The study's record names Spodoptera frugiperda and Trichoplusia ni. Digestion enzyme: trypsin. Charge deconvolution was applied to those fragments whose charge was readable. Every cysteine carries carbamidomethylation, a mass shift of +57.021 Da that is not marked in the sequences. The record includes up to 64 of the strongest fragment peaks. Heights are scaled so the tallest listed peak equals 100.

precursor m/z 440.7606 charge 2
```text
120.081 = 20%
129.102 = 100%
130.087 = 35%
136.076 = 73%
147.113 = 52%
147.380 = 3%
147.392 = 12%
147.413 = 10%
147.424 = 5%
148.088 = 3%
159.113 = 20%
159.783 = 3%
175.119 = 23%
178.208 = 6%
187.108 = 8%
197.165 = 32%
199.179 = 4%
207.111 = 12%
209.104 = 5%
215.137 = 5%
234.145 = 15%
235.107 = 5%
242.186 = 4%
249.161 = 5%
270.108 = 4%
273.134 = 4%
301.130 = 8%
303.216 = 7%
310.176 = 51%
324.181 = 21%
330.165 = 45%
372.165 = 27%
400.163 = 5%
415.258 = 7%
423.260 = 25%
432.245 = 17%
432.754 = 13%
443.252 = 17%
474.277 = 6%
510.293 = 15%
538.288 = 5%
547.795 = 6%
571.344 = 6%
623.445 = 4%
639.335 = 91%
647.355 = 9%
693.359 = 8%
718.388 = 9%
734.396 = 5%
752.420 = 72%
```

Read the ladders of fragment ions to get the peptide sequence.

The precursor's neutral mass is 879.507 Da, given m/z 440.7606 and charge 2+.

y-ion series, C-terminus onward, starting at 19.018 (water plus a proton):
y1 147.113: +128.095 = K
y2 310.176: +163.063 = Y
y3 423.260: +113.084 = L/I
y4 538.288: +115.028 = D
y5 639.335: +101.047 = T
y6 752.420: +113.085 = L/I
Subtracting the last y ion from MH+: 128.09 = K

b series read N-terminus first; origin at a proton (1.007):
b2 242.186: +241.179 = possibly K + L/I
b? 571.344: +329.158 = unidentified residues
MH+ less water exceeds the last b ion by 291.16, corresponding to possibly K + Y

Result: KITDLYK, 879.507 Da (calculated). The masses do not tell L from I, so that choice is not read from the ladders.

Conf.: very high
Fragment matches: 147.113 [y1]; 310.176 [y2]; 423.260 [y3]; 538.288 [y4]; 639.335 [y5]; 752.420 [y6]; 242.186 [b2]; 571.344 [b5]; 129.102 [y1-H2O]; 130.087 [y1-NH3]; 432.245 [precursor-NH3++]; 215.137 [int. IT]; 330.165 [int. ITD]; 443.252 [int. ITDL]; 136.076 [Y immonium]